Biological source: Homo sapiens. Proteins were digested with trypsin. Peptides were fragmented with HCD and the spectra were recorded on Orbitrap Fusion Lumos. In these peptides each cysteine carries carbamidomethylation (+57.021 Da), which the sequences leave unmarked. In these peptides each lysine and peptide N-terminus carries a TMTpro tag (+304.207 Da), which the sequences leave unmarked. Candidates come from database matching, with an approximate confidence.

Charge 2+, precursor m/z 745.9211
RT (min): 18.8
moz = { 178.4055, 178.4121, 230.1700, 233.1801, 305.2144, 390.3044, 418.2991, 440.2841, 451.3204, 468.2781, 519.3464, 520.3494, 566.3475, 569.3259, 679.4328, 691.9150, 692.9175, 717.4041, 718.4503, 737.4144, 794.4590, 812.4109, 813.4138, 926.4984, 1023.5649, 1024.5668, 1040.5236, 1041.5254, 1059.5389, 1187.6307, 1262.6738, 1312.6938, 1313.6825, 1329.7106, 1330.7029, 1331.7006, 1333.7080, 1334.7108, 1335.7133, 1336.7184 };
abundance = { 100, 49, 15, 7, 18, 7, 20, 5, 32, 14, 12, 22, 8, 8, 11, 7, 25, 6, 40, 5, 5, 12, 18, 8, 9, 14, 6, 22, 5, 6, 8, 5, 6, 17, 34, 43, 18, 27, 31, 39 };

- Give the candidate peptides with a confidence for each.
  {"YTQDLDK": "firm, 99%"}

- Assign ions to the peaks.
  tag ion	305.2144
a1	440.2841
y1	451.3204
b1	468.2781
y2	566.3475
b2	569.3259
y3	679.4328
parent-NH3++	737.4144
y4	794.4590
b4	812.4109
y6	1023.5649
b6	1040.5236